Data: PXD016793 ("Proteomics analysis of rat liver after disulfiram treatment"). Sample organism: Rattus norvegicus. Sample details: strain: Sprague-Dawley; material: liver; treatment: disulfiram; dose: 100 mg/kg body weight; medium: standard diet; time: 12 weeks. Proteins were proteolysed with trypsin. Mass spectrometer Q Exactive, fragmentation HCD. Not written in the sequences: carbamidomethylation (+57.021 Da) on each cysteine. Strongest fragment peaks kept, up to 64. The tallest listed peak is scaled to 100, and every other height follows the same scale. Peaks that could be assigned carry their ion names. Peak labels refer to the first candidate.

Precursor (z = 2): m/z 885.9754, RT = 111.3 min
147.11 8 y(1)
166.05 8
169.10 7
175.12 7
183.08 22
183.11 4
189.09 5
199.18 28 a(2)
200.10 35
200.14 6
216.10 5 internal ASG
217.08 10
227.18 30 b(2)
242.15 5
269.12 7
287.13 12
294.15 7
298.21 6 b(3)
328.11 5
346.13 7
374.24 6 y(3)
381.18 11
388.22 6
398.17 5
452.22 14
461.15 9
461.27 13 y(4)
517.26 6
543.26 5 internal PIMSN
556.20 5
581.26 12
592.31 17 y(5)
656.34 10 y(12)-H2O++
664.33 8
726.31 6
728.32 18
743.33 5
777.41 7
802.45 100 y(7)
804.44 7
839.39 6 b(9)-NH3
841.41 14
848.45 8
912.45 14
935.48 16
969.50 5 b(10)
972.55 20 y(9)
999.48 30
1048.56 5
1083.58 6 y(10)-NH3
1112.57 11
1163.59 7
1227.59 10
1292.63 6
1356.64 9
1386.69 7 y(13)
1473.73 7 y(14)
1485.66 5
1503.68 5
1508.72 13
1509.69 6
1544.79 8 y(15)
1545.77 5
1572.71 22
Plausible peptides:
1. ILASGDNQGIPIMSNIK (prob. 99%)
Chemical formula: C76H131N21O25S
Theoretical neutral mass: 1769.9346 Da
Precursor mass error: +0.9 ppm
Matched intensity: 39%
Bonds covered: 9 of 16
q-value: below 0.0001
Observed mass: 1769.936 Da
Residues the ladder does not order: G5-Q8, G9-I10, P11-I12, N15-I16
Likely also present: AQSEEDLSALFEASM(ox)K (2+, m/z 886.41): b(2) 200.10, b(3) 287.13, y(2) 294.15, y(3) 381.18, y(4) 452.22, y(5) 581.26, y(6) 728.32, y(7) 841.41, y(8) 912.45, y(9) 999.48, y(10) 1112.57, y(11) 1227.59, y(12) 1356.64, y(14) 1572.71